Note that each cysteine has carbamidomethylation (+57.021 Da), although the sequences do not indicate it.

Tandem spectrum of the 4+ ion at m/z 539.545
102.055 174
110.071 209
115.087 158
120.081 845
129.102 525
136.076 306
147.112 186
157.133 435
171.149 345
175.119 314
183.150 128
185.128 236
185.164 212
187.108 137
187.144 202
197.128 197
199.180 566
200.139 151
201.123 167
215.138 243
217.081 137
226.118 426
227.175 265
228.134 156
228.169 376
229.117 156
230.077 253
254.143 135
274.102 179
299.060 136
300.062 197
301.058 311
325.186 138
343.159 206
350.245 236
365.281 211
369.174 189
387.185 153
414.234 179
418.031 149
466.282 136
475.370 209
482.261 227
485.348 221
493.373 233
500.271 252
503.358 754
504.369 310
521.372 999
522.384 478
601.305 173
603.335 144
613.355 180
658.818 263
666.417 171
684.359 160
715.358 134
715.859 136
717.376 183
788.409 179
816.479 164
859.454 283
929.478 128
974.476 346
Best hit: LLGDTIILDNLDAANHYRK
Est. probability: 99%
Formula: C95H155N27O30 | Calculated monoisotopic mass: 2154.1433 Da | Bond coverage: 12 of 18 | Protein match: Structural maintenance of chromosomes flexible hinge domain-containing protein 1 (SMCHD1, A6NHR9) | Organism: Homo sapiens
Fragment annotation:
147.112	y(1)
603.335	y(4)
717.376	y(5)
788.409	y(6)
859.454	y(7)
974.476	y(8)
601.305	y(10)²⁺
658.818	y(11)²⁺
715.358	y(12)²⁺
227.175	b(2)
500.271	b(5)
613.355	b(6)
129.102	y(1)-H2O
482.261	b(5)-H2O
199.180	a(2)
274.102	int(GDT)
343.159	int(LDN)
387.185	int(LGDT)
110.071	H immonium
136.076	Y immonium
715.859	y(12)²⁺+i

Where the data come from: Origin (species): Homo sapiens. Ions fragmented via HCD.